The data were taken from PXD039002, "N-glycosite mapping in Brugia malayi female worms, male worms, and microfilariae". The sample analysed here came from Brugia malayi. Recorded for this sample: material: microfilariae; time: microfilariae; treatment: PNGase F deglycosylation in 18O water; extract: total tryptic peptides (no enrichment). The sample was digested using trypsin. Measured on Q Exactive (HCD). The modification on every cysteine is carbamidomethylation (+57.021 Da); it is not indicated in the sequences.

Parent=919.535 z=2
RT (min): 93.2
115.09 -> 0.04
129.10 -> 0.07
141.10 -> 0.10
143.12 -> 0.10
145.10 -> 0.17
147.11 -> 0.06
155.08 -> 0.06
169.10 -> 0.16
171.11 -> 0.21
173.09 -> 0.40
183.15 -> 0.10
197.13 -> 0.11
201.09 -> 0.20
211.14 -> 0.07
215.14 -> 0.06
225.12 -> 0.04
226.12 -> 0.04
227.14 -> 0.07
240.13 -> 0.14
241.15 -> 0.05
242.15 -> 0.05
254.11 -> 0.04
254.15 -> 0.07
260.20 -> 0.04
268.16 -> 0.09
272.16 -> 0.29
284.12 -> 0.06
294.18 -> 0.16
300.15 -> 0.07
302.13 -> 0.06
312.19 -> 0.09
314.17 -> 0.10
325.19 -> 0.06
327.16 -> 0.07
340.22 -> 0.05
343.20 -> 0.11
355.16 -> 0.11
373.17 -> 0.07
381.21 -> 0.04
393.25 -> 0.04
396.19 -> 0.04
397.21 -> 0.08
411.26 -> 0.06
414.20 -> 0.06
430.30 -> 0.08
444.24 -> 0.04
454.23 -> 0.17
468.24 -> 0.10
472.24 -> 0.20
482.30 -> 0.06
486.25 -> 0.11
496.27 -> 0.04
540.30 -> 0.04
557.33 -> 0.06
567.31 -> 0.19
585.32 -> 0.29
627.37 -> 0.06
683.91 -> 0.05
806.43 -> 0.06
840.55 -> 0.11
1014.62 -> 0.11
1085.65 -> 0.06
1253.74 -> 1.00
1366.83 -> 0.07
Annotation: 129.10 y_1-18, 141.10 PA-28 internal, 143.12 AV-28 internal, 145.10 a_2, 147.11 y_1, 155.08 b_2-18, 169.10 PA internal, 171.11 AV internal, 173.09 b_2, 183.15 LP-28 internal, 197.13 LT-18 internal, 201.09 AE internal, 211.14 LP internal, 215.14 LT internal, 240.13 PAA internal, 242.15 AVA internal, 254.15 b_3-18, 260.20 y_2, 272.16 b_3, 294.18 PLT-18 internal, 300.15 VAE internal, 312.19 PLT internal, 314.17 AEL internal, 325.19 b_4-18, 327.16 PAAS internal, 343.20 b_4, 411.26 PLTV internal, 414.20 PAASS internal, 430.30 y_4, 444.24 a_5, 454.23 b_5-18, 472.24 b_5, 482.30 PLTVA internal, 557.33 a_6, 567.31 b_6-18, 585.32 b_6, 627.37 y_13(2+), 683.91 y_14(2+), 806.43 b_9-18, 840.55 y_8, 1014.62 y_10, 1085.65 y_11, 1253.74 y_13, 1366.83 y_14
Potential peptides:
- TAVAELPAASSPLTVAVIK: 99%
Molecular formula: C83H144N20O26; Monoisotopic mass: 1837.0561 Da; Explained intensity: 83%; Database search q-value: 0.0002; Source protein: Bm7212 (bma-cand-1, A0A0K0JRD2); Position in protein: 109-127; Species: Brugia malayi; Order not shown by the fragments: T1-A2, P7-A8, P12-V15, A16-V17